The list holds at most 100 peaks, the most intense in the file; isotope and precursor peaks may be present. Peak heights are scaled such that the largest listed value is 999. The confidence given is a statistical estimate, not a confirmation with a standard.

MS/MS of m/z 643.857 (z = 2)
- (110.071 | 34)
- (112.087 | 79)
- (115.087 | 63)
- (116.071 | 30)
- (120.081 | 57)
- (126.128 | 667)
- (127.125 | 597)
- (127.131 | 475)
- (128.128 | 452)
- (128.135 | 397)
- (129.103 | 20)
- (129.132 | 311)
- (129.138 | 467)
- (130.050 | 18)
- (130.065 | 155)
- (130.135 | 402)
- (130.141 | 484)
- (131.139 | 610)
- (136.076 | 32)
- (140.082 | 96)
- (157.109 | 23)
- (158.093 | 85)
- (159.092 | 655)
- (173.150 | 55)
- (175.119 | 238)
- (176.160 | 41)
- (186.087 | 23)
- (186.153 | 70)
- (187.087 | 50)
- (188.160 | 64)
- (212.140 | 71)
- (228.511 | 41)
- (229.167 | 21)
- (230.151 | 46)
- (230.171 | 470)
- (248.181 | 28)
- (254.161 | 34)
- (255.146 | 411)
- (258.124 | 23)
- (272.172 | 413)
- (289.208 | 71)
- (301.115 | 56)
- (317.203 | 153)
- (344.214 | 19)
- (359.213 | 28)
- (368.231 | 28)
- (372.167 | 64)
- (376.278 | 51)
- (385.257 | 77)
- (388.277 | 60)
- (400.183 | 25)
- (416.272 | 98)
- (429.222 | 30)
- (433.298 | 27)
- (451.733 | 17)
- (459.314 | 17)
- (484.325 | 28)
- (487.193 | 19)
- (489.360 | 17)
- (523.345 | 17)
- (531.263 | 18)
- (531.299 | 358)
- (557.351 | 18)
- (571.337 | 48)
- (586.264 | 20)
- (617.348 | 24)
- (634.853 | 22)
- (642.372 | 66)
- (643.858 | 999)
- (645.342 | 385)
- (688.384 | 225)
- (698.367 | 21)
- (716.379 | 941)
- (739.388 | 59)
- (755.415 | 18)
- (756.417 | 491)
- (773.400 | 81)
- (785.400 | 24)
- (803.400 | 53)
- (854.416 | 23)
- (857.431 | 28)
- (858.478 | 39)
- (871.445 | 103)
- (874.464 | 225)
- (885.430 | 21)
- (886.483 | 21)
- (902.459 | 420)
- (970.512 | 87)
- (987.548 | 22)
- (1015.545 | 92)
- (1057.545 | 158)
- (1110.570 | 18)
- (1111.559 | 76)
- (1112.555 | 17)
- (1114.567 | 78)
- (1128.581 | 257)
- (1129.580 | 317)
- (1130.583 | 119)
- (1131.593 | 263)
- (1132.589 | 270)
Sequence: (tmt)-SVDNAWIPR
Conf.: 0.50
Close rivals: (tmt)-SVDNAWLPR (prob. 0.50)
Neutral mass: 1285.699 Da
Annotation for the leading candidate: 175.119 y1; 272.172 y2; 385.257 y3; 571.337 y4; 756.417 y6; 871.445 y7; 970.512 y8; 317.203 b1; 416.272 b2; 531.299 b3; 716.379 b5; 902.459 b6; 1015.545 b7; 157.109 y1-H2O; 158.093 y1-NH3; 254.161 y2-H2O; 255.146 y2-NH3; 368.231 y3-NH3; 739.388 y6-NH3; 854.416 y7-NH3; 698.367 b5-H2O; 885.430 b6-NH3; 289.208 a1; 388.277 a2; 688.384 a5; 874.464 a6; 987.548 a7; 634.853 prec-H2O++; 643.858 prec++; 186.087 internal NA; 258.124 internal AW; 301.115 internal DNA; 372.167 internal NAW; 400.183 internal VDNA; 487.193 internal DNAW; 112.087 imm R-NH3; 159.092 imm W; 230.171 cleaved tag; 126.128 tag reporter; 127.125 tag reporter; 127.131 tag reporter; 128.128 tag reporter; 128.135 tag reporter; 129.132 tag reporter; 129.138 tag reporter; 130.135 tag reporter; 130.141 tag reporter; 131.139 tag reporter

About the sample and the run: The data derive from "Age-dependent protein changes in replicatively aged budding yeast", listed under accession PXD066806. The sample was prepared from Saccharomyces cerevisiae. Conditions of this sample: strain: BY4743 (diploid); material: isolated nuclei. Peptides were produced with trypsin as the protease. Instrument for these spectra: Q Exactive.